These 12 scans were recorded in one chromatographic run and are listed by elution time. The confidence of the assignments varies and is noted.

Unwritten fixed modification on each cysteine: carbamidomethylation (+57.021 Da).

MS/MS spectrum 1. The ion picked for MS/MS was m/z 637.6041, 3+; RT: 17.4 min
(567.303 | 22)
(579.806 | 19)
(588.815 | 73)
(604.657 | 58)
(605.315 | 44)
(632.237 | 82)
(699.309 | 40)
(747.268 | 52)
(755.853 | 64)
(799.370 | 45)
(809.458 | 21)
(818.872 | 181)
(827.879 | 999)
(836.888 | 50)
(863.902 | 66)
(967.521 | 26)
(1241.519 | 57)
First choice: SAGSLRPS[Phospho]QSLDCCHR, 0.50; or SAGSLRPSQS[Phospho]LDCCHR, 0.40
Too few site-determining ions to place the modification firmly.
Measured neutral mass: 1909.790 Da
Peak identities, taking the likeliest candidate:
632.237 → y4
747.268 → y5 +D
1241.519 → y10-H3PO4
699.309 → y11-H3PO4(2+)
755.853 → y12-H3PO4(2+)
799.370 → y13-H3PO4(2+)
827.879 → y14-H3PO4(2+)

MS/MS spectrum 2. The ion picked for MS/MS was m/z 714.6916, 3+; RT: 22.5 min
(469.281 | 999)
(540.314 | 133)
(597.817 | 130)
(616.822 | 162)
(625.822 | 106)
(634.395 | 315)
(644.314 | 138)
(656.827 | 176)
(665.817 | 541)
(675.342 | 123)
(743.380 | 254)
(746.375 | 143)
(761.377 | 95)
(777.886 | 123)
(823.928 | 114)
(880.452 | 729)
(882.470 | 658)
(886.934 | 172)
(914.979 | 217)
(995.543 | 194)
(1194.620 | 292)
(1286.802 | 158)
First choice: SKPS[Phospho]PQKDQALGDGIAPPQK, 0.85
Chemical formula: C89H149N26O33P
Mass error: +0.5 ppm
Measured neutral mass: 2141.053 Da
Order taken from the database: S1-D8, Q9-A10, G12-I15, P17-K20
Peak identities:
469.281 → y4
540.314 → y5 +A
882.470 → y9
995.543 → y10 +L
597.817 → y12(2+) +QA
914.979 → y18-H3PO4(2+)

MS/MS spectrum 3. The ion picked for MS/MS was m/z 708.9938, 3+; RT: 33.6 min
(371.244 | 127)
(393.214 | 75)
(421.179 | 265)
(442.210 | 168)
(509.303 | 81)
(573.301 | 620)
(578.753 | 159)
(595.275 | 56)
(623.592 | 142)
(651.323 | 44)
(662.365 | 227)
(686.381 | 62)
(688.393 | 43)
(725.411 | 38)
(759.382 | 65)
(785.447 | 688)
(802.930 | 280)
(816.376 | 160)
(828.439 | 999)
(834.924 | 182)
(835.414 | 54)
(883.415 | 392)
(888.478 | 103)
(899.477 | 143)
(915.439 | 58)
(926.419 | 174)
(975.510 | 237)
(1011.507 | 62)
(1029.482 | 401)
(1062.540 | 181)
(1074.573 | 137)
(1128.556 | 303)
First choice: STST[Phospho]PNVHM[Oxidation]VSTTLPVDSR, 0.35; or S[Phospho]TSTPNVHM[Oxidation]VSTTLPVDSR, 0.25; or STS[Phospho]TPNVHM[Oxidation]VSTTLPVDSR, 0.15; or ST[Phospho]STPNVHM[Oxidation]VSTTLPVDSR, 0.10
Too few site-determining ions to place the modification firmly.
Measured neutral mass: 2123.960 Da
Peak identities, taking the likeliest candidate:
573.301 → y5
686.381 → y6 +L
888.478 → y8 +TT
975.510 → y9 +S
1074.573 → y10 +V
834.924 → y15(2+)
883.415 → b17-H3PO4(2+)

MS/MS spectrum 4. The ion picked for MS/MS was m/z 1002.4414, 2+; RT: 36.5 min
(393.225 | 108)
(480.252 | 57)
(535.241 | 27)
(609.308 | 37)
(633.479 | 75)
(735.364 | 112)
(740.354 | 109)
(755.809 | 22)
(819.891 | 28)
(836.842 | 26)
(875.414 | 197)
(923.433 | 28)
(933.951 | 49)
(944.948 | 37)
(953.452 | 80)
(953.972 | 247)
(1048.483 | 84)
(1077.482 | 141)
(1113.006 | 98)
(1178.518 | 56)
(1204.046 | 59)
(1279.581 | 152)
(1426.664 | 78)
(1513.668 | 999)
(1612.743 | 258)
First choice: GVHVSFTTGS[Phospho]TDSLASDSR, 0.50; or GVHVSFTTGST[Phospho]DSLASDSR, 0.40; or GVHVSFTT[Phospho]GSTDSLASDSR, 0.05
Too few site-determining ions to place the modification firmly.
Measured neutral mass: 2002.868 Da
Peak identities, taking the likeliest candidate:
535.241 → y5
735.364 → y7 +SL
393.225 → b4
480.252 → b5 +S
1077.482 → y11-H3PO4
1178.518 → y12-H3PO4
1279.581 → y13-H3PO4
1426.664 → y14-H3PO4
1513.668 → y15-H3PO4
1612.743 → y16-H3PO4
875.414 → y17-H3PO4(2+)
609.308 → b6-H2O
953.452 → prec-H3PO4(2+)

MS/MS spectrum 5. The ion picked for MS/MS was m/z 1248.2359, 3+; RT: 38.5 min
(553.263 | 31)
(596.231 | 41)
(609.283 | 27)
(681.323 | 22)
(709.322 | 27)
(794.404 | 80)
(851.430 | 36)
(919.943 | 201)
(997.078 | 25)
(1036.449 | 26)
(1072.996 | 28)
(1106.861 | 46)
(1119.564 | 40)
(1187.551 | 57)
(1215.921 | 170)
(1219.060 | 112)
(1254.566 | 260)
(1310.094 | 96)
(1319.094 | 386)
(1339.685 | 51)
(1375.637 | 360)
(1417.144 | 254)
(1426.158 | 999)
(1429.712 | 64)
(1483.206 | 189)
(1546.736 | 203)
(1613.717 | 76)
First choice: LSS[Phospho]GPEQITLEASSTEGHPGAPSPQHTDQTEAFQK, 0.45; or LS[Phospho]SGPEQITLEASSTEGHPGAPSPQHTDQTEAFQK, 0.45
Too few site-determining ions to place the modification firmly.
Measured neutral mass: 3741.686 Da
Peak identities, taking the likeliest candidate:
851.430 → y7
919.943 → y17(2+)
1219.060 → y23(2+)
1254.566 → y24(2+) +A
1319.094 → y25(2+) +E
1375.637 → y26(2+) +L
1426.158 → y27(2+) +T
1546.736 → y29(2+) +QI
1187.551 → y10-NH3
1072.996 → y20-NH3(2+)
1310.094 → y25-H2O(2+)
1417.144 → y27-H2O(2+)
553.263 → b6-H3PO4
681.323 → b7-H3PO4
794.404 → b8-H3PO4

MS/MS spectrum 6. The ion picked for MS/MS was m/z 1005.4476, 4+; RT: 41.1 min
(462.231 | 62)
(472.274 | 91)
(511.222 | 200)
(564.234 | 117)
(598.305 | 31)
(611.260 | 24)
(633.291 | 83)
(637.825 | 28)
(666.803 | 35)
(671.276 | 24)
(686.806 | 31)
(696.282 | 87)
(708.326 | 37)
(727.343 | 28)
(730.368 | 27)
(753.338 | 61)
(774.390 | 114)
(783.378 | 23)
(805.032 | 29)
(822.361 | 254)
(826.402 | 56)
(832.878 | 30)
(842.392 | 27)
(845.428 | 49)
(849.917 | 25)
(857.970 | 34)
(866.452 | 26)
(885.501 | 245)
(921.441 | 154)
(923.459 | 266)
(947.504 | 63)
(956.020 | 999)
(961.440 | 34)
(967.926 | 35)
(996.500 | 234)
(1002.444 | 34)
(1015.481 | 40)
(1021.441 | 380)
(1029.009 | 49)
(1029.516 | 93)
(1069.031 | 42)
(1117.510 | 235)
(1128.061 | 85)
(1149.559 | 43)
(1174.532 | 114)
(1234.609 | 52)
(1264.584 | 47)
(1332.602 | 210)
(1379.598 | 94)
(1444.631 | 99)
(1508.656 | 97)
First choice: RRTS[Phospho]DPSAAVNHVSSTTSLGENYEDDDLVNSDEVMK, 0.55; or RRT[Phospho]SDPSAAVNHVSSTTSLGENYEDDDLVNSDEVMK, 0.30
Too few site-determining ions to place the modification firmly.
Measured neutral mass: 4017.761 Da
Peak identities, taking the likeliest candidate:
708.326 → y6
822.361 → y7 +N
921.441 → y8 +V
1149.559 → y10 +DL
1264.584 → y11 +D
1379.598 → y12 +D
1508.656 → y13 +E
696.282 → b5
686.806 → b12(2+)
967.926 → b18(2+)
1117.510 → b21(2+) +LGE
1174.532 → b22(2+) +N
564.234 → b4-NH3
598.305 → b5-H3PO4
637.825 → b12-H3PO4(2+)
727.343 → b13-H2O(2+)
774.390 → b15-H3PO4(2+)
1015.481 → b19-H2O(2+)

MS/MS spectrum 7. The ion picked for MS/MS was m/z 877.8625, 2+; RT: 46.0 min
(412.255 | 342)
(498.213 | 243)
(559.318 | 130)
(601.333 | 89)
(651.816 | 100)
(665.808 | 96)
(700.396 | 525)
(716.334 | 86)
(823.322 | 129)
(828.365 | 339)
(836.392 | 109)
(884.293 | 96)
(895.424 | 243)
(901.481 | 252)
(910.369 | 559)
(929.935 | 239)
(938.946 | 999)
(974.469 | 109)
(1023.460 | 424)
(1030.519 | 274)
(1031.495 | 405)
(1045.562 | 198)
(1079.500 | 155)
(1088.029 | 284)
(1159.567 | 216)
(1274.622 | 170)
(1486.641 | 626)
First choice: T[Phospho]PSDDEEDNLFAPPK, 0.65; or TPS[Phospho]DDEEDNLFAPPK, 0.20
Too few site-determining ions to place the modification firmly.
Measured neutral mass: 1753.710 Da
Peak identities, taking the likeliest candidate:
412.255 → y4
559.318 → y5 +F
901.481 → y8 +DNL
1030.519 → y9 +E
1159.567 → y10 +E

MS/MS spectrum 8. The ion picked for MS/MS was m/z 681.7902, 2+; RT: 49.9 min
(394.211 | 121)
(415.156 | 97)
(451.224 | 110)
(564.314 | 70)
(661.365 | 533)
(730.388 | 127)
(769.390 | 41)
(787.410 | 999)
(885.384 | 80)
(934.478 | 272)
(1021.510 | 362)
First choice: ENSFGS[Phospho]PLEFR, 0.99
Chemical formula: C57H84N15O22P
Mass error: +0.4 ppm
Measured neutral mass: 1361.566 Da
Order taken from the database: E1-F4, G5-S6, E9-R11
Peak identities:
451.224 → y3 +EFR
564.314 → y4 +L
661.365 → y5 +P
885.384 → y7 +GS[Phospho]
730.388 → y6-H3PO4
787.410 → y7-H3PO4
394.211 → y7-H3PO4(2+)
934.478 → y8-H3PO4
1021.510 → y9-H3PO4

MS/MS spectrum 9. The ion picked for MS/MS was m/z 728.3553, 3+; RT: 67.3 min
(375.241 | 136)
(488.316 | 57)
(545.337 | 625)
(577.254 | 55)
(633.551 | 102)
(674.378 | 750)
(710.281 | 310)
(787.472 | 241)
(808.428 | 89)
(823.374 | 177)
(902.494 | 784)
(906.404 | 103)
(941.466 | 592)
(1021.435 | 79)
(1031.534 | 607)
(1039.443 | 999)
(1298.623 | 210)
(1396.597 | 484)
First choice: RAS[Phospho]LSDLTDLEDIEGLTVR, 0.55; or RASLS[Phospho]DLTDLEDIEGLTVR, 0.40
Too few site-determining ions to place the modification firmly.
Measured neutral mass: 2182.044 Da
Peak identities, taking the likeliest candidate:
375.241 → y3 +TVR
488.316 → y4 +L
545.337 → y5 +G
674.378 → y6 +E
787.472 → y7 +I
902.494 → y8 +D
1031.534 → y9 +E
710.281 → b6
823.374 → b7 +L
1039.443 → b9 +TD
1396.597 → b12 +LED
577.254 → b5-H2O
906.404 → b8-H2O
941.466 → b9-H3PO4
1021.435 → b9-H2O
1298.623 → b12-H3PO4

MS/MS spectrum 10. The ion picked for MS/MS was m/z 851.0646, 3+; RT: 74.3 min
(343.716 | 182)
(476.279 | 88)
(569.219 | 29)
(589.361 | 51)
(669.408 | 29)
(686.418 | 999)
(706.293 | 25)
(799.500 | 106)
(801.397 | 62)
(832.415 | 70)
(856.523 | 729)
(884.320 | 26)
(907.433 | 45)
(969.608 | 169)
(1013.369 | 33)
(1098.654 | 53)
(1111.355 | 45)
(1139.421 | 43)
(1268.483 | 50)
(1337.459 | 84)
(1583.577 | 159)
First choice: M[Oxidation]RGT[Phospho]DGAVS[Phospho]EMVLRSVGAGVVVGK, 0.30; or M[Oxidation]RGT[Phospho]DGAVSEMVLRS[Phospho]VGAGVVVGK, 0.15; or MRGT[Phospho]DGAVS[Phospho]EM[Oxidation]VLRSVGAGVVVGK, 0.10; or M[Oxidation]RGTDGAVS[Phospho]EMVLRS[Phospho]VGAGVVVGK, 0.05
Too few site-determining ions to place the modification firmly.
Measured neutral mass: 2550.172 Da
Peak identities, taking the likeliest candidate:
686.418 → y8
343.716 → y8(2+)
884.320 → b8

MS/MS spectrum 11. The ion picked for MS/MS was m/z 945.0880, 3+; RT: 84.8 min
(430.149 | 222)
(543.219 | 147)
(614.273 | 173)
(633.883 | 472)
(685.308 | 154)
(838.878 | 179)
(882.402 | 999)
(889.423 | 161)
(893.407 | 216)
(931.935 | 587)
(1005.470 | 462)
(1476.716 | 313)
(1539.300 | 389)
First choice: NLNDS[Phospho]SLFVSAEEFGHLLDENMGSK, 0.40; or NLNDSS[Phospho]LFVSAEEFGHLLDENMGSK, 0.20
Too few site-determining ions to place the modification firmly.
Measured neutral mass: 2832.242 Da
Peak identities, taking the likeliest candidate:
893.407 → y8
838.878 → y15(2+)
882.402 → y16(2+) +S
931.935 → y17(2+) +V
1005.470 → y18(2+) +F

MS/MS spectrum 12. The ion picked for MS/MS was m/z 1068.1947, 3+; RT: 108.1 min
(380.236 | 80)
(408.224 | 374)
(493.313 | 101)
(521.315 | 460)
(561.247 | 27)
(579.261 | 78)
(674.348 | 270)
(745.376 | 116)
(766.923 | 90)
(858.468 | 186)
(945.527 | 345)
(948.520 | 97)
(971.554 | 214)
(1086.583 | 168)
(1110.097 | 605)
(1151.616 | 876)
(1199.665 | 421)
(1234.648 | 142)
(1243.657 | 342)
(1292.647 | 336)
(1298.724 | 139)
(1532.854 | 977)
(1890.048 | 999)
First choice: GS[Phospho]PALLPST[Phospho]PTMPLFPHVLDLLAPLDSSR, 0.85
Chemical formula: C139H226N34O46P2S
Mass error: +1.1 ppm
Measured neutral mass: 3201.562 Da
Order taken from the database: G1-L6, P7-T9, P10-M12, P13-F15, P16-H17, P24-R29
Peak identities:
674.348 → y6
745.376 → y7 +A
858.468 → y8 +L
971.554 → y9 +L
1086.583 → y10 +D
1199.665 → y11 +L
1298.724 → y12 +V
1532.854 → y14 +PH
766.923 → y14(2+)
1890.048 → y17 +PLF
945.527 → y17(2+)
1110.097 → y20(2+) +PTM
1292.647 → y23(2+) +PST[Phospho]
1151.616 → y21-H3PO4(2+)
1243.657 → y23-H3PO4(2+)
408.224 → b5-H3PO4
521.315 → b6-H3PO4

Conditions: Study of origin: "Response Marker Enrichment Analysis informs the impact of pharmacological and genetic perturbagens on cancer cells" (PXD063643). The sample originates from Homo sapiens. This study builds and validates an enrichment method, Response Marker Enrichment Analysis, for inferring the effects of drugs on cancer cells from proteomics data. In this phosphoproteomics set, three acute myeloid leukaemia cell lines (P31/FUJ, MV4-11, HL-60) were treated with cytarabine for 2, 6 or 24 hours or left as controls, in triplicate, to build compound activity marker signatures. Conditions of this sample: strain: MV4-11; material: acute myeloid leukaemia cell line cells; health: acute myeloid leukaemia; extract: phosphopeptide enrichment (TiO2). Protein digestion was performed with trypsin. Instrument for these spectra: Q Exactive.